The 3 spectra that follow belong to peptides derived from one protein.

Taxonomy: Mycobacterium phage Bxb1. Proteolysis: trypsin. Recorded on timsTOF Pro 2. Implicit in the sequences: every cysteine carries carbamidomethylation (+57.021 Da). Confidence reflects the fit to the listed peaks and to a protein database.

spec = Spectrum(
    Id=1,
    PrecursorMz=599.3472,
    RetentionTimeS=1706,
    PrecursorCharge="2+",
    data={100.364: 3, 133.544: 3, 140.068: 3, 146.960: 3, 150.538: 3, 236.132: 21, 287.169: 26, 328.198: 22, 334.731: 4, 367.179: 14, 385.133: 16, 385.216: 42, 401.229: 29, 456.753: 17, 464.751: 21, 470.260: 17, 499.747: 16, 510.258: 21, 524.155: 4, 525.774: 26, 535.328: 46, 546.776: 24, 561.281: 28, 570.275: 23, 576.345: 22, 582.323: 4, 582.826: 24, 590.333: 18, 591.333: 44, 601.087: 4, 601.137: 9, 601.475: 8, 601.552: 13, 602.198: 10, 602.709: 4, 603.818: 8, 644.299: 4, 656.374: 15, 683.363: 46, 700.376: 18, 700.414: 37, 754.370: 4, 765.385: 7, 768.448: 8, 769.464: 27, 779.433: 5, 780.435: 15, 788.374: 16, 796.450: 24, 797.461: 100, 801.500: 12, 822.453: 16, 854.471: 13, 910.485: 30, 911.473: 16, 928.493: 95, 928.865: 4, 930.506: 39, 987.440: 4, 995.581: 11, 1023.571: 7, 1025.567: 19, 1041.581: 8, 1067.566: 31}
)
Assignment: IRMPGQIGGLR [high]
Fragment ions: {"328.198": "y3-NH3", "385.216": "y4-NH3", "401.229": "b3", "464.751": "y9^2", "590.333": "prec-H2O^2", "683.363": "b6", "700.414": "y7", "768.448": "a7", "779.433": "b7-NH3", "780.435": "y8-NH3", "796.450": "b7", "797.461": "y8", "910.485": "b9", "911.473": "y9-NH3", "928.493": "y9", "995.581": "a10", "1023.571": "b10", "1067.566": "y10-NH3"}

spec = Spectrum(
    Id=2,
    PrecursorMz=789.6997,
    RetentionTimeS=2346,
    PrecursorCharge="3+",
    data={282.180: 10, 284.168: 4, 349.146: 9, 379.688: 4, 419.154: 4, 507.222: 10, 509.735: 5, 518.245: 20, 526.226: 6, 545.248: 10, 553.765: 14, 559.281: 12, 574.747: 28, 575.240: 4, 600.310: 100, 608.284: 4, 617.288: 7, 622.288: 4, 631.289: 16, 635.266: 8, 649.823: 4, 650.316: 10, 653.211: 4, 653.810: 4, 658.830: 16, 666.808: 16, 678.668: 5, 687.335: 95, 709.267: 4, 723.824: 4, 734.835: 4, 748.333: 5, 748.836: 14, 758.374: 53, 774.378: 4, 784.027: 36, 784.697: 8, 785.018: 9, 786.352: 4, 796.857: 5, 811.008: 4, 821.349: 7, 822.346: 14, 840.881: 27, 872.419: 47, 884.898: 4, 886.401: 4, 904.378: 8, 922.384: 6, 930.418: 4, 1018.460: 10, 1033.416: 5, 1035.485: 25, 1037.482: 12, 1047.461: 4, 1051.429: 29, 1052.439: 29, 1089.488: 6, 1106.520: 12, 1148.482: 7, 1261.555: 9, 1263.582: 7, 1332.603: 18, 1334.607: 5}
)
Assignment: IGYGDEWTEPIAYNASPNDVR [high]
Fragment ions: {"282.180": "internal PIA", "349.146": "internal AYN", "379.688": "y7^2", "509.735": "y9-NH3^2", "518.245": "y9^2", "545.248": "y10-NH3^2", "553.765": "y10^2", "559.281": "internal PIAYN", "600.310": "y5", "635.266": "b6", "649.823": "y12-H2O^2", "650.316": "y12-NH3^2", "658.830": "y12^2", "687.335": "y6", "758.374": "y7", "784.027": "prec-NH3^3", "821.349": "b7", "872.419": "y8", "904.378": "b8-H2O", "922.384": "b8", "1018.460": "y9-NH3", "1033.416": "b9-H2O", "1035.485": "y9", "1051.429": "b9", "1052.439": "b9 M+1", "1089.488": "y10-NH3", "1106.520": "y10", "1148.482": "b10", "1261.555": "b11", "1332.603": "b12"}

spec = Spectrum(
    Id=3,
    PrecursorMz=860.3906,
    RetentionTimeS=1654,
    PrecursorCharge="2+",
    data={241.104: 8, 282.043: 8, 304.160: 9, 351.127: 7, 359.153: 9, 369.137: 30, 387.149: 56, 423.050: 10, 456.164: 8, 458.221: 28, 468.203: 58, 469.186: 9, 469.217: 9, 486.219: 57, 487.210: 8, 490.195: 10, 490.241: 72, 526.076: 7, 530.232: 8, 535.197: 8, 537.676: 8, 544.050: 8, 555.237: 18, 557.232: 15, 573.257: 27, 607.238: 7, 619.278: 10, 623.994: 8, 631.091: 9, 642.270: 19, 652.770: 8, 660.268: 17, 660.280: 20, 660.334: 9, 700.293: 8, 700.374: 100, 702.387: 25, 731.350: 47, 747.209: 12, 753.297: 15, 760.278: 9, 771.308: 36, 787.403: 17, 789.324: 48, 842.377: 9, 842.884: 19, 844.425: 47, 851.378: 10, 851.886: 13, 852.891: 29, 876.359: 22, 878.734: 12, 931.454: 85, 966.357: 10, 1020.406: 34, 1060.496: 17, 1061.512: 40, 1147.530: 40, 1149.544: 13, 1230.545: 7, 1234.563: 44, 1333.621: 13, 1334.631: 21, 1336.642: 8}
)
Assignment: EEQVSSESGSPIWER [high]
Fragment ions: {"304.160": "y2", "359.153": "a3", "369.137": "b3-H2O", "387.149": "b3", "458.221": "a4", "468.203": "b4-H2O", "469.186": "b4-NH3", "486.219": "b4", "490.241": "y3", "555.237": "b5-H2O", "573.257": "b5", "642.270": "b6-H2O", "660.280": "b6", "700.374": "y5", "731.350": "y13^2", "771.308": "b7-H2O", "787.403": "y6", "789.324": "b7", "844.425": "y7", "851.378": "prec-H2O^2", "851.886": "prec-NH3^2", "876.359": "b8", "931.454": "y8", "1020.406": "b10", "1060.496": "y9", "1147.530": "y10", "1230.545": "b12", "1234.563": "y11", "1333.621": "y12", "1334.631": "y12 M+1"}

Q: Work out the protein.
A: Minor tail protein (23, Q9B098).

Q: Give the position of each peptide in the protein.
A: IRMPGQIGGLR (257-267), IGYGDEWTEPIAYNASPNDVR (287-307), EEQVSSESGSPIWER (624-638).

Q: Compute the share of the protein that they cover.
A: Coverage 7% (47/685 residues).